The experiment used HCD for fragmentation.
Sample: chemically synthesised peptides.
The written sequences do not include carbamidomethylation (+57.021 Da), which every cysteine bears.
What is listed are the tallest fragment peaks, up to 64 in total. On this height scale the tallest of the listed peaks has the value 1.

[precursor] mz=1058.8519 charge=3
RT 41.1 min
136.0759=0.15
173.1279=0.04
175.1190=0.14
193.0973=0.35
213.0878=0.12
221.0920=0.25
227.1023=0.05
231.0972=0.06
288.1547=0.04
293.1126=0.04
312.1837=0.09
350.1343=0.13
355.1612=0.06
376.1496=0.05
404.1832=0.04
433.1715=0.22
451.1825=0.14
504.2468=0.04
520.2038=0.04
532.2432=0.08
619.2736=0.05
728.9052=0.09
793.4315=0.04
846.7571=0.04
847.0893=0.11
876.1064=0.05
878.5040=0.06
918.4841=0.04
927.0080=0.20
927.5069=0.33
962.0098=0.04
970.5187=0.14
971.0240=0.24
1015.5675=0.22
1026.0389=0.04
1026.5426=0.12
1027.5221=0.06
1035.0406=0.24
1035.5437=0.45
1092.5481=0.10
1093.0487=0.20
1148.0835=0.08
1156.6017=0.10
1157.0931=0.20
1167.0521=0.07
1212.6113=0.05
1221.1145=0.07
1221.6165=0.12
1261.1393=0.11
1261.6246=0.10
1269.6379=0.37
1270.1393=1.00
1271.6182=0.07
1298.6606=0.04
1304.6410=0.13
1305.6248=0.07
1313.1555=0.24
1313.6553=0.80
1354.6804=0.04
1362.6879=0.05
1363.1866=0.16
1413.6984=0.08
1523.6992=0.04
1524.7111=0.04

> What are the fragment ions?
136.08,imm Y
175.12,y1+
193.10,a2+
213.09,int. ET-H2O
221.09,b2+
227.10,int. PE
231.10,int. ET
288.15,int. TVS
293.11,int. YE
350.13,b3+
355.16,int. PEQ
433.17,b4-H2O+
451.18,b4+
532.24,b5-H2O+
619.27,b6-H2O+
728.91,y13++
793.43,y14++
878.50,y8+
918.48,y17-NH3++
927.01,y17++
927.51,y17++ isotope
962.01,y18-NH3++
970.52,y18++
971.02,y18++ isotope
1015.57,y9+
1026.04,y19-H2O++
1026.54,y19-NH3++
1035.04,y19++
1035.54,y19++ isotope
1092.55,y20++
1093.05,y20++ isotope
1148.08,y21-NH3++
1156.60,y21++
1157.09,y21++ isotope
1212.61,y22-NH3++
1221.11,y22++
1221.62,y22++ isotope
1261.14,y23-NH3++
1269.64,y23++
1270.14,y23++ isotope
1304.64,y24-NH3++
1313.16,y24++
1362.69,y25++
1363.19,y25++ isotope

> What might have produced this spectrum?
GYETVSPEQDESPGLELGRDHSFIATIAR (99%)

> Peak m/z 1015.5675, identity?
The ion observed at m/z 1015.5675 is y9+. It represents the last 9 residues (HSFIATIAR), charge 1+.

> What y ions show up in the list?
y1, y8, y9, y13, y14, y17, y18, y19, y20, y21, y22, y23, y24 and y25.

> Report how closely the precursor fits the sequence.
The mass error is +2.3 ppm, as the calculated m/z is 1058.8495.